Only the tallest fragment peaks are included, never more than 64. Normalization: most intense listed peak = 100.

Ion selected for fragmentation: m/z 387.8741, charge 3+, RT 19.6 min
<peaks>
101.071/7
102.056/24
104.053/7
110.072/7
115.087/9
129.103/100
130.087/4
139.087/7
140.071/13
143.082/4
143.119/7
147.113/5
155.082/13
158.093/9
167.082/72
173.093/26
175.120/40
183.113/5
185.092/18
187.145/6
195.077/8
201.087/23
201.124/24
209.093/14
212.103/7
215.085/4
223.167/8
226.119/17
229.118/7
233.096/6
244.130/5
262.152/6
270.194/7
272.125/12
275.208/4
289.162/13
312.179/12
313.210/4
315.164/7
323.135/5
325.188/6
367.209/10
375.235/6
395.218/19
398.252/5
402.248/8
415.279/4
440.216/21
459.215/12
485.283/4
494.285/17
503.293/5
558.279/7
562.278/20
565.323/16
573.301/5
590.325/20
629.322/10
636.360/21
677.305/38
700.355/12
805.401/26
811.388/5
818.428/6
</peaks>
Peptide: DKIKDC[+57.0215]LNR
Est. probability: 98%
Chemical formula: C47H84N16O16S | Explained intensity: 20% | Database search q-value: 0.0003 | Source protein: Lysine--tRNA ligase (lysS, A0AA87TFK7) | Residues: 159-167 | Order not shown by the fragments: D1-K2
Fragment matches:
| m/z | ion |
|---|---|
| 158.093 | y(1)-NH3 |
| 175.120 | y(1) |
| 226.119 | b(2)-H2O |
| 244.130 | b(2) |
| 289.162 | y(2) |
| 402.248 | y(3) |
| 562.278 | y(4) |
| 677.305 | y(5) |
| 805.401 | y(6) |

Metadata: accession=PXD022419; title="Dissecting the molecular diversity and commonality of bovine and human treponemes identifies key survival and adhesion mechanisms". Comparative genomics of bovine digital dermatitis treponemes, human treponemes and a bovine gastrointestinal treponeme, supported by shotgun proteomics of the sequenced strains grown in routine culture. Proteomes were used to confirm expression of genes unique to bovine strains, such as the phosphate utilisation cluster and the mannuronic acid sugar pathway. Recorded for this sample: material: cell pellet. Protease for the digest: trypsin. Mass spectrometer used: Q Exactive.